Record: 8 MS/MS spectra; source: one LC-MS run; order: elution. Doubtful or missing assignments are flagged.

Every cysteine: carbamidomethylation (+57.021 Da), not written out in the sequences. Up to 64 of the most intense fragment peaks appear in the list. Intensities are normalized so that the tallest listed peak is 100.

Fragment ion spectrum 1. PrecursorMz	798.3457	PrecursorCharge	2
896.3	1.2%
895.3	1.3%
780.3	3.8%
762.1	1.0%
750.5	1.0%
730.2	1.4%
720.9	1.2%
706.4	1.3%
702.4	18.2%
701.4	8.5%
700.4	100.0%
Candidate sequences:
1. HSGSGHGHGQGQGQAGH, 55%
Peak assignments: no ion series assigned

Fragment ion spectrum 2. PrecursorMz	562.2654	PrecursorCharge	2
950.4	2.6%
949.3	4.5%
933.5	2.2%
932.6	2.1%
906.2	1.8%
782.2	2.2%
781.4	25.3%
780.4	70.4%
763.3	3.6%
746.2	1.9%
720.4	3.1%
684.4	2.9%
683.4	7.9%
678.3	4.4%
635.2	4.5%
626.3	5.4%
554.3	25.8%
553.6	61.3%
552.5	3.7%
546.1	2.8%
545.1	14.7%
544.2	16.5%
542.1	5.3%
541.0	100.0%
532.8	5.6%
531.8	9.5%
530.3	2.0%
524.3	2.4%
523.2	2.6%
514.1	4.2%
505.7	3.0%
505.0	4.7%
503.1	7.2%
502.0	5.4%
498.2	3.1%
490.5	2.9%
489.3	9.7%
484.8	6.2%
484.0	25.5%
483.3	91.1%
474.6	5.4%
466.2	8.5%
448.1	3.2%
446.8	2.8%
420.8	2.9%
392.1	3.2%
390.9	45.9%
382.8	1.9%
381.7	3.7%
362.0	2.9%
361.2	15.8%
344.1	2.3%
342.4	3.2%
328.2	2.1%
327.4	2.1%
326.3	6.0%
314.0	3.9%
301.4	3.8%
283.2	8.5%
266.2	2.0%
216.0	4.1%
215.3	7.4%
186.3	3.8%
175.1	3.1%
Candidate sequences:
1. [+43.0058]-DGQPGHKGER, 70%
Peak assignments: {"y1": 175.1, "b2": 216.0, "y3": 361.2, "y3 13C": 362.0, "y7²⁺": 390.9, "b9-H2O²⁺": 466.2, "y9²⁺": 483.3, "y4": 489.3, "y4 13C": 490.5, "b5": 498.2, "p-H2O²⁺": 553.6, "y5": 626.3, "b6": 635.2, "y6": 683.4, "y6 13C": 684.4, "b7-NH3": 746.2, "y7": 780.4, "y7 13C": 781.4, "b9": 949.3, "b9 13C": 950.4}

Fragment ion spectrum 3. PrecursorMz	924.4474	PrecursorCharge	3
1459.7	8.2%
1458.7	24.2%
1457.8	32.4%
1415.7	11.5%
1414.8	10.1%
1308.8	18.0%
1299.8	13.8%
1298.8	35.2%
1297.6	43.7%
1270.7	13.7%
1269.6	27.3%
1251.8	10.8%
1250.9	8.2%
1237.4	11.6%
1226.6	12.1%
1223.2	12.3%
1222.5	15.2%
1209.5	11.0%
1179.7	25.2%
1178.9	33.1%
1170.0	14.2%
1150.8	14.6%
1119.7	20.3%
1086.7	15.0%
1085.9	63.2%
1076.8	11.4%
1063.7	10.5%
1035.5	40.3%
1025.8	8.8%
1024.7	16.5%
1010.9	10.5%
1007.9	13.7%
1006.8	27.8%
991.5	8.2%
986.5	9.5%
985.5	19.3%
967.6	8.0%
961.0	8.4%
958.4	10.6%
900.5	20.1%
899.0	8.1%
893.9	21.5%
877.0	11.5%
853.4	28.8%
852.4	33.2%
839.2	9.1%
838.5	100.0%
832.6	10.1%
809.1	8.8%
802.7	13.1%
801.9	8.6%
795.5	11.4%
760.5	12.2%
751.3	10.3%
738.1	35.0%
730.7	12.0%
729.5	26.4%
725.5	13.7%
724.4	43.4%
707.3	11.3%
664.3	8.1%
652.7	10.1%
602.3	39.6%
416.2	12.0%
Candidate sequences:
1. SGDRGETGPAGPSGAP[+15.9949]GPAGARGAP[+15.9949]GPQGPR, 35%
Peak assignments: {"b4": 416.2, "b6": 602.3, "y7": 724.4, "y7 13C": 725.5, "y16²⁺": 738.1, "b8": 760.5, "y8": 795.5, "y18²⁺": 801.9, "y9": 852.4, "y20²⁺": 893.9, "y22²⁺": 958.4, "b11-H2O": 967.6, "b11": 985.5, "b11 13C": 986.5, "y10-NH3": 991.5, "y23²⁺": 1006.8, "b24²⁺": 1024.7, "y24²⁺": 1035.5, "y25²⁺": 1085.9, "y27²⁺": 1178.9, "b14": 1226.6, "b29²⁺": 1250.9, "b15": 1297.6, "b15 13C": 1298.8}

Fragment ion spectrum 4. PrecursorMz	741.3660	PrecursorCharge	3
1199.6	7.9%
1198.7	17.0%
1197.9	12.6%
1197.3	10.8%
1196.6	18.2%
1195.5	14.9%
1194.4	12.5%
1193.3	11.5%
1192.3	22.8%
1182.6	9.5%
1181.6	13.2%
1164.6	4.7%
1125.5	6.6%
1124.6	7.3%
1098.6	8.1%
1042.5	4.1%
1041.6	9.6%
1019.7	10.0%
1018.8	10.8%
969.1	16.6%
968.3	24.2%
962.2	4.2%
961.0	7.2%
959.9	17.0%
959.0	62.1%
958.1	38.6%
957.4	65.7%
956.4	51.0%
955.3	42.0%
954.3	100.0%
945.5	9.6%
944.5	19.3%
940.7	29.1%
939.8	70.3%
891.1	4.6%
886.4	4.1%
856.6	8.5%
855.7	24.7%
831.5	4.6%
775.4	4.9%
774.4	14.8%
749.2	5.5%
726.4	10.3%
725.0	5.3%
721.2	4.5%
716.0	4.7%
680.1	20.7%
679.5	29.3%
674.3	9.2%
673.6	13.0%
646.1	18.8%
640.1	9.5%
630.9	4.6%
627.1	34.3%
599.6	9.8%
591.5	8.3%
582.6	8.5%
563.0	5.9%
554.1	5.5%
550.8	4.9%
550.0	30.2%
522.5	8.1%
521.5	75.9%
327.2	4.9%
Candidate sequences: unknown

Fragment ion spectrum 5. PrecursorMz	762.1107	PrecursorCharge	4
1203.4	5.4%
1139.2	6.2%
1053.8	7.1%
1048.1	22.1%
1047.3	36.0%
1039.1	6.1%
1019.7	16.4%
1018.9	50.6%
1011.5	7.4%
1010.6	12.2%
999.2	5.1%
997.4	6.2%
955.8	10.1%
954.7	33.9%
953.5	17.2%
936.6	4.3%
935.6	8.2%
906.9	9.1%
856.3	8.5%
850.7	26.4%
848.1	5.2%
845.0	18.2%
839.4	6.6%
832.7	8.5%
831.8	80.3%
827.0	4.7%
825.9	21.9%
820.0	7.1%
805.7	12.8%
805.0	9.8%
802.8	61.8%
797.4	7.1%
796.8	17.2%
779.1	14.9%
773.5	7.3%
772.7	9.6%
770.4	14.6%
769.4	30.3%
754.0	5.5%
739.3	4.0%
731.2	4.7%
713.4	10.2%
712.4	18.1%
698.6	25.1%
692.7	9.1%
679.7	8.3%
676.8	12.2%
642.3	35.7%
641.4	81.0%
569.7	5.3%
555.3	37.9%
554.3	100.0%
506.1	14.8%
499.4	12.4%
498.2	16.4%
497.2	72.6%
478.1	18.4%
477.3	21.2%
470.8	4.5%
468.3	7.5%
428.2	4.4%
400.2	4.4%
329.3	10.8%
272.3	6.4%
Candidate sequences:
1. GHRGFSGLQGPP[+15.9949]GSP[+15.9949]GSP[+15.9949]GEQGPSGASGPAGPR, 70%
Peak assignments: {"y3": 329.3, "y4": 400.2, "b9²⁺": 470.8, "y11²⁺": 477.3, "y5": 497.2, "y5 13C": 498.2, "y6": 554.3, "y13²⁺": 569.7, "y7": 641.4, "b14²⁺": 676.8, "b21³⁺": 679.7, "b22³⁺": 698.6, "y8": 712.4, "y8 13C": 713.4, "y9": 769.4, "y9 13C": 770.4, "b26³⁺": 802.8, "b17²⁺": 805.0, "b27³⁺": 831.8, "y19²⁺": 848.1, "b28³⁺": 850.7, "y10": 856.3, "y11": 953.5, "b20²⁺": 954.7, "b10": 997.4, "y12": 1010.6, "y12 13C": 1011.5, "b21²⁺": 1018.9, "b22²⁺": 1047.3, "y24²⁺": 1053.8, "b24²⁺": 1139.2}

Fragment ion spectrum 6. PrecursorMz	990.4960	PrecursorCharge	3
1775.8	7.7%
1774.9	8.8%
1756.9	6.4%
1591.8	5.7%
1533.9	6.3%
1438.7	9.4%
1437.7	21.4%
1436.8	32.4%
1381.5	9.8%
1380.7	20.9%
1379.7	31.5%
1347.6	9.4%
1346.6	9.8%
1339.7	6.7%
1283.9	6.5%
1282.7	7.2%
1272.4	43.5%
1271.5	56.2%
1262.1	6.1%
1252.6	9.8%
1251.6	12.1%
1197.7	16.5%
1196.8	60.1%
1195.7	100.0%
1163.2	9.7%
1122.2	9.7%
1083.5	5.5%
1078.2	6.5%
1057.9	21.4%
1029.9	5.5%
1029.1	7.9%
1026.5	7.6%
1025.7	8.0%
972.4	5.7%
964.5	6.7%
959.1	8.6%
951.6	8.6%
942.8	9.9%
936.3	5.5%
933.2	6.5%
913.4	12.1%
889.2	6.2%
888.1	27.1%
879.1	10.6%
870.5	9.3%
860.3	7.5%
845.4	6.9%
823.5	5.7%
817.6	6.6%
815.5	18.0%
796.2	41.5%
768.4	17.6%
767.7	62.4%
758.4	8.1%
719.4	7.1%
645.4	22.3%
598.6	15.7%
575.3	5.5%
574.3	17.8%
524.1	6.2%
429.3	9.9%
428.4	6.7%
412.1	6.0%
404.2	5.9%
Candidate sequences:
1. GDAGQP[+15.9949]GEKGPP[+15.9949]GAQGPPGSP[+15.9949]GPLGIAGLTGAR, 45%
2. GDAGQP[+15.9949]GEKGP[+15.9949]PGAQGPPGSP[+15.9949]GPLGIAGLTGAR, 25%
Peak assignments (top candidate): {"y4": 404.2, "y6": 574.3, "y6 13C": 575.3, "y13²⁺": 598.6, "y7": 645.4, "y17²⁺ or b17²⁺": 767.7, "y18²⁺": 796.2, "y9": 815.5, "b20-H2O²⁺": 879.1, "b20²⁺": 888.1, "b10": 913.4, "y31³⁺": 933.2, "y11": 1025.7, "y23²⁺": 1029.1, "y24²⁺": 1057.9, "b24²⁺": 1078.2, "b26²⁺": 1163.2, "y13": 1195.7, "y13 13C": 1196.8, "b14": 1251.6, "b14 13C": 1252.6, "y28-H2O²⁺": 1262.1, "y28²⁺": 1271.5, "y14": 1282.7, "y15": 1339.7, "b15": 1379.7, "b15 13C": 1380.7, "y16": 1436.8, "y16 13C": 1437.7, "b20-H2O": 1756.9, "b20": 1774.9, "b20 13C": 1775.8}

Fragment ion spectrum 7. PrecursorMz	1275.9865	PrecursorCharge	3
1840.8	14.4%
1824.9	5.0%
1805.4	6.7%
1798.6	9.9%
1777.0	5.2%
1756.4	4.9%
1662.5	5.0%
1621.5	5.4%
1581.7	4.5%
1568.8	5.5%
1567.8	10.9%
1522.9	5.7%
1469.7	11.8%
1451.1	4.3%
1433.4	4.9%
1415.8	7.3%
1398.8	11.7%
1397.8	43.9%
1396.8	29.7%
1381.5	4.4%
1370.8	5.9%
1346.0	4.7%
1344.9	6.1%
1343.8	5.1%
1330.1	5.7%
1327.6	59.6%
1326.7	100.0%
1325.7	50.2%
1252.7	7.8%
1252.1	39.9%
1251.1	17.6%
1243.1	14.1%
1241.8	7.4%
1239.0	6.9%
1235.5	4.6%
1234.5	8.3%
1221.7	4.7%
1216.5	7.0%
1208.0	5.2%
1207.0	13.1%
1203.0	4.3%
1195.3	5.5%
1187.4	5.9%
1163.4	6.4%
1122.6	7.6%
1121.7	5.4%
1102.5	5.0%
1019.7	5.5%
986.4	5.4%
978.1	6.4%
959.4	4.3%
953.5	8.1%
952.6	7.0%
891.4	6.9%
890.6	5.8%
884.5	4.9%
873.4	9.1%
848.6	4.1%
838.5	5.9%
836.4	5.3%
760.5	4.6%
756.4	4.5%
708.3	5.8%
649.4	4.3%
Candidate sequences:
1. VAADTFTALKNPNAM[+15.9949]LVNLEEGLAPTYQDVLYQAK via the M+1 peak, 20%
2. VAADTFTALKN[+0.9840]PNAM[+15.9949]LVNLEEGLAPTYQDVLYQAK, 15%
3. VAADTFTALKNPN[+0.9840]AM[+15.9949]LVNLEEGLAPTYQDVLYQAK, 10%
Peak assignments (top candidate): {"y7": 836.4, "y15²⁺": 848.6, "b9-NH3": 873.4, "b9": 890.6, "b23-NH3²⁺": 1207.0, "y34³⁺": 1243.1, "b24²⁺": 1251.1, "y11": 1325.7, "b13-NH3": 1326.7, "b13-NH3 13C": 1327.6, "b13": 1343.8, "y12": 1396.8, "b14-NH3": 1397.8, "b14-NH3 13C": 1398.8, "y16": 1824.9}

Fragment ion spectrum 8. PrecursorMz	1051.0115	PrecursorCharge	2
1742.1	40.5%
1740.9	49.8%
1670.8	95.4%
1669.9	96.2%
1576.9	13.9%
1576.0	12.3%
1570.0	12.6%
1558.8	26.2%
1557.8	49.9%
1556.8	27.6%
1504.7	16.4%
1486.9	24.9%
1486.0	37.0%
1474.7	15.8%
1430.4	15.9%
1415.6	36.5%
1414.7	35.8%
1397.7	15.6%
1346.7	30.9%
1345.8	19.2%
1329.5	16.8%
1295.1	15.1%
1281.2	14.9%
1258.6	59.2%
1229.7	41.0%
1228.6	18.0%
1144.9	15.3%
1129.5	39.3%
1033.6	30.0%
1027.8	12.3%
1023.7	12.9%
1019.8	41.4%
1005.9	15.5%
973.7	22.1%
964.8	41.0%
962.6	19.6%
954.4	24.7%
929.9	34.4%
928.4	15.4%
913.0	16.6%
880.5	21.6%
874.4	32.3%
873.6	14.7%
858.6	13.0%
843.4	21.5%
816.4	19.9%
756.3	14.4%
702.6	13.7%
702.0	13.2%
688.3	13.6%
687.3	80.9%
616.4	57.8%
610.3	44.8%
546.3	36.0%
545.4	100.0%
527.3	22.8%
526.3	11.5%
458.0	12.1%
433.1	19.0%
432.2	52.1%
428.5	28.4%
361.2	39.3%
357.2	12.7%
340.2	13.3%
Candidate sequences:
1. [+43.0058]-LEAAVTQSEQQGEAALADAR, 90%
Matched intensity: 58%
Peak assignments: {"b3": 357.2, "y3": 361.2, "b4": 428.5, "y4": 432.2, "y4 13C": 433.1, "b5": 527.3, "y5": 545.4, "y5 13C": 546.3, "b6-H2O": 610.3, "y6": 616.4, "y7": 687.3, "y7 13C": 688.3, "b7": 756.3, "y8": 816.4, "b8": 843.4, "y9": 873.6, "b9-H2O": 954.4, "y11": 1129.5, "b11": 1228.6, "y12": 1258.6, "y13": 1345.8, "b13-NH3": 1397.7, "b13": 1414.7, "b13 13C": 1415.6, "b15": 1556.8, "b16": 1669.9, "b16 13C": 1670.8, "b17": 1740.9}

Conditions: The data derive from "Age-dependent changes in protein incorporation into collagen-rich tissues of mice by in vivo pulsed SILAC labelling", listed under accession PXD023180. The sample derives from Mus musculus. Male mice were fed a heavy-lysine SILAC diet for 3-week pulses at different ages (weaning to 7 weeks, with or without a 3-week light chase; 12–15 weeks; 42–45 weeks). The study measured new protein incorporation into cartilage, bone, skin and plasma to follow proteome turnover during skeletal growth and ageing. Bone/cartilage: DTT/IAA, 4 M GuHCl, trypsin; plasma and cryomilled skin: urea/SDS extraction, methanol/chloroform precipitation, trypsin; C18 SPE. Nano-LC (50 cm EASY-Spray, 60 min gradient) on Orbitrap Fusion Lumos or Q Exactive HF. Conditions of this sample: treatment: pulsed SILAC heavy lysine diet. The peptides result from digestion with trypsin. The experiment used CID for fragmentation. Fragment m/z values are accurate only to about 0.5.